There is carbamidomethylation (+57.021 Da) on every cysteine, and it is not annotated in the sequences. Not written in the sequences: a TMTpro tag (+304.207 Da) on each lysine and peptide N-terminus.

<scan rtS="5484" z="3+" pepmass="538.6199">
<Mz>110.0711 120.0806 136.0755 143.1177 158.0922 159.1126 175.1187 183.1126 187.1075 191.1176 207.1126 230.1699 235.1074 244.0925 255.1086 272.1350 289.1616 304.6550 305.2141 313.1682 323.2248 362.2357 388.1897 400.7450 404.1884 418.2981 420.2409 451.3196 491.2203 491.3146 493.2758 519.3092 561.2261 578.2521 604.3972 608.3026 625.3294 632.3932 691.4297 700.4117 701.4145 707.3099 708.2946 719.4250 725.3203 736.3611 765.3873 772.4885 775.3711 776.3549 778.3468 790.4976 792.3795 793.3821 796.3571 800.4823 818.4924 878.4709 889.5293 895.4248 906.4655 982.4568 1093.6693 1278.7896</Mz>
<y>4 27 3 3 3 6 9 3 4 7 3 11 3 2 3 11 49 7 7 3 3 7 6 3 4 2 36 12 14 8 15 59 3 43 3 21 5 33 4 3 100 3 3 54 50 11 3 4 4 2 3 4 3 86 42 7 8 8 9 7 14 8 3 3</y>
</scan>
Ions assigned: immonium F 120.0806, y1-NH3+ 158.0922, SV-CO internal 159.1126, y1+ 175.1187, SV internal 187.1075, FS-CO internal 207.1126, FS internal 235.1074, y2-NH3+ 272.1350, y2+ 289.1616, cleaved tag 305.2141, y3+ 404.1884, b1+ 420.2409, y4+ 491.2203, a2+ 491.3146, b2+ 519.3092, y5-NH3+ 561.2261, y5+ 578.2521, a3+ 604.3972, b3+ 632.3932, a4+ 691.4297, b4-H2O+ 701.4145, y6-H2O+ 707.3099, y6-NH3+ 708.2946, b4+ 719.4250, y6+ 725.3203, y7-H2O+ 778.3468, a5+ 790.4976, y7+ 796.3571, b5-H2O+ 800.4823, b5+ 818.4924, b6+ 889.5293, y8+ 895.4248, y9+ 982.4568
Hits:
#1 DVLSVAFSSDNR | 0.99
PTMs: only the fixed ones
Monoisotopic mass: 1612.8381 Da
Matched intensity: 70%
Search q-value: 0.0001
From protein: Small ribosomal subunit protein RACK1 (Rack1, P68040)
Location: 107-118
Species: Mus musculus
Precursor neutral mass: 1612.838 Da
Stretches of unproven order: none

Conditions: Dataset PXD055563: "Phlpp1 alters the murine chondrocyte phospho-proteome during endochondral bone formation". Taxonomy: Mus musculus. Experimental condition: material: chondrocytes; extract: total protein (unenriched); fraction: 07. The protease used was trypsin. Mass spectrometer used: Orbitrap Fusion Lumos.